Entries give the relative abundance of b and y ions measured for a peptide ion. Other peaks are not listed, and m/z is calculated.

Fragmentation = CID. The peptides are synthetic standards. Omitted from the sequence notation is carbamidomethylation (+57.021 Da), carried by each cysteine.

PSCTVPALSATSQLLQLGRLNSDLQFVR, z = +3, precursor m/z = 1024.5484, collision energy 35
545.239 Th, 400 b5+ / 662.398 Th, 400 y5+ / 1080.100 Th, 200 y19++ / 1123.616 Th, 999 y20++
1180.158 Th, 400 y21++ / 1205.623 Th, 599 b23++ / 1262.165 Th, 200 b24++ / 1313.737 Th, 599 y24++
1364.261 Th, 599 y25++

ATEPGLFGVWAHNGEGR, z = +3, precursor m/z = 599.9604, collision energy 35
302.135 Th, 87 b3+ / 463.715 Th, 87 y8++ / 541.760 Th, 391 y10++ / 569.293 Th, 43 b6+
615.294 Th, 174 y11++ / 700.347 Th, 43 y13++ / 813.395 Th, 999 y15++

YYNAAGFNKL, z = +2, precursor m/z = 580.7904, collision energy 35
260.197 Th, 80 y2+ / 327.134 Th, 310 b2+ / 374.240 Th, 170 y3+ / 417.727 Th, 20 y8++
441.177 Th, 270 b3+ / 499.259 Th, 50 y9++ / 512.214 Th, 380 b4+ / 515.243 Th, 509 b9++
521.308 Th, 140 y4+ / 640.273 Th, 80 b6+ / 649.367 Th, 529 y6+ / 720.404 Th, 290 y7+
787.341 Th, 90 b7+ / 834.447 Th, 999 y8+ / 901.384 Th, 180 b8+ / 997.510 Th, 40 y9+
1029.479 Th, 140 b9+

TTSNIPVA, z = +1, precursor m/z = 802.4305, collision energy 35
286.176 Th, 120 y3+ / 399.260 Th, 20 y4+ / 404.178 Th, 50 b4+ / 517.262 Th, 999 b5+
600.335 Th, 30 y6+ / 614.314 Th, 20 b6+ / 713.383 Th, 180 b7+

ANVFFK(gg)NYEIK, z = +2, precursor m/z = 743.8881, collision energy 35
260.197 Th, 150 y2+ / 285.156 Th, 240 b3+ / 389.239 Th, 110 y3+ / 432.224 Th, 140 b4+
528.280 Th, 130 y7++ / 552.303 Th, 220 y4+ / 579.293 Th, 190 b5+ / 601.814 Th, 569 y8++
614.293 Th, 20 b9++ / 651.348 Th, 859 y9++ / 666.346 Th, 599 y5+ / 708.370 Th, 70 y10++
821.430 Th, 270 b6+ / 908.484 Th, 709 y6+ / 935.473 Th, 70 b7+ / 1055.552 Th, 999 y7+
1098.537 Th, 140 b8+ / 1202.620 Th, 849 y8+ / 1227.579 Th, 240 b9+ / 1301.689 Th, 70 y9+
1340.663 Th, 320 b10+

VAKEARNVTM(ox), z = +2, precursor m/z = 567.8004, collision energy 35
166.053 Th, 30 y1+ / 267.101 Th, 170 y2+ / 299.208 Th, 40 b3+ / 428.250 Th, 150 b4+
434.754 Th, 40 b8++ / 480.212 Th, 20 y4+ / 482.748 Th, 999 y8++ / 485.277 Th, 250 b9++
499.287 Th, 40 b5+ / 518.266 Th, 320 y9++ / 636.313 Th, 90 y5+ / 655.389 Th, 50 b6+
707.350 Th, 350 y6+ / 769.432 Th, 60 b7+ / 836.393 Th, 480 y7+ / 868.500 Th, 290 b8+
964.488 Th, 80 y8+ / 969.548 Th, 140 b9+

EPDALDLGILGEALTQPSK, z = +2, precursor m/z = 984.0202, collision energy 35
331.198 Th, 210 y3+ / 413.167 Th, 20 b4+ / 459.256 Th, 70 y4+ / 526.251 Th, 30 b5+
560.304 Th, 130 y5+ / 641.278 Th, 30 b6+ / 673.388 Th, 160 y6+ / 744.425 Th, 230 y7+
754.362 Th, 100 b7+ / 811.383 Th, 70 b8+ / 873.468 Th, 150 y8+ / 919.499 Th, 10 y18++
924.467 Th, 180 b9+ / 930.489 Th, 999 y9+ / 1037.551 Th, 230 b10+ / 1043.573 Th, 729 y10+
1094.573 Th, 50 b11+ / 1156.657 Th, 170 y11+ / 1213.679 Th, 579 y12+ / 1223.615 Th, 70 b12+
1294.652 Th, 60 b13+ / 1326.763 Th, 230 y13+ / 1407.737 Th, 80 b14+ / 1441.790 Th, 280 y14+
1508.784 Th, 70 b15+ / 1554.874 Th, 40 y15+ / 1625.911 Th, 20 y16+ / 1636.843 Th, 220 b16+

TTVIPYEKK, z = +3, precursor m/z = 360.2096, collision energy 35
203.103 Th, 151 b2+ / 275.208 Th, 15 y2+ / 284.160 Th, 30 y4++ / 389.229 Th, 136 y6++
404.250 Th, 15 y3+ / 438.763 Th, 999 y7++ / 466.758 Th, 15 b8++ / 489.287 Th, 136 y8++
512.308 Th, 30 b5+ / 664.366 Th, 182 y5+

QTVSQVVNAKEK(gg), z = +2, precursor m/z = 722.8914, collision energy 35
230.114 Th, 40 b2+ / 261.156 Th, 190 y1+ / 329.182 Th, 50 b3+ / 390.198 Th, 140 y2+
416.214 Th, 50 b4+ / 515.288 Th, 40 y8++ / 518.293 Th, 470 y3+ / 528.296 Th, 60 b10++
544.273 Th, 60 b5+ / 558.804 Th, 180 y9++ / 589.330 Th, 360 y4+ / 608.338 Th, 210 y10++
643.341 Th, 90 b6+ / 658.862 Th, 100 y11++ / 703.373 Th, 999 y5+ / 742.409 Th, 80 b7+
802.442 Th, 959 y6+ / 856.452 Th, 60 b8+ / 901.510 Th, 430 y7+ / 927.489 Th, 100 b9+
1029.569 Th, 90 y8+ / 1055.584 Th, 70 b10+ / 1116.601 Th, 260 y9+ / 1184.627 Th, 140 b11+
1215.669 Th, 70 y10+

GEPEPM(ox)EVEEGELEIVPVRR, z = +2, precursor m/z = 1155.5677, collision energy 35
510.219 Th, 61 b5+ / 527.341 Th, 20 y4+ / 584.346 Th, 10 y10++ / 648.867 Th, 20 y11++
739.494 Th, 61 y6+ / 762.923 Th, 82 y13++ / 827.444 Th, 31 y14++ / 885.366 Th, 20 b8+
949.488 Th, 285 y16++ / 981.620 Th, 112 y8+ / 1014.408 Th, 41 b9+ / 1062.536 Th, 999 y18++
1110.663 Th, 20 y9+ / 1127.057 Th, 10 y19++ / 1143.451 Th, 41 b10+ / 1167.684 Th, 153 y10+
1296.727 Th, 82 y11+ / 1329.515 Th, 31 b12+ / 1425.770 Th, 20 y12+ / 1524.838 Th, 41 y13+
1571.642 Th, 20 b14+ / 1783.794 Th, 20 b16+

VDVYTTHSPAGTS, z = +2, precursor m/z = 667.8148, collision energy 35
207.098 Th, 43 y2+ / 215.103 Th, 22 b2+ / 264.119 Th, 43 y3+ / 314.171 Th, 130 b3+
432.209 Th, 152 y5+ / 477.234 Th, 87 b4+ / 511.233 Th, 22 y10++ / 519.241 Th, 152 y6+
536.259 Th, 87 b10++ / 560.767 Th, 217 y11++ / 564.770 Th, 174 b11++ / 578.282 Th, 87 b5+
615.293 Th, 999 b12++ / 618.281 Th, 43 y12++ / 656.300 Th, 43 y7+ / 757.348 Th, 195 y8+
816.389 Th, 174 b7+ / 858.395 Th, 391 y9+ / 903.421 Th, 195 b8+ / 1000.473 Th, 43 b9+
1021.458 Th, 282 y10+ / 1071.510 Th, 608 b10+ / 1120.527 Th, 65 y11+ / 1128.532 Th, 413 b11+

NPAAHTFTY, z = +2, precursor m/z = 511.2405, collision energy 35
182.081 Th, 639 y1+ / 212.103 Th, 100 b2+ / 283.140 Th, 919 b3+ / 354.177 Th, 60 b4+
370.180 Th, 40 b7++ / 405.693 Th, 80 y7++ / 420.704 Th, 819 b8++ / 430.197 Th, 40 y3+
454.219 Th, 619 y8++ / 491.236 Th, 100 b5+ / 531.245 Th, 40 y4+ / 592.284 Th, 60 b6+
668.304 Th, 60 y5+ / 739.341 Th, 839 y6+ / 810.378 Th, 180 y7+ / 840.400 Th, 999 b8+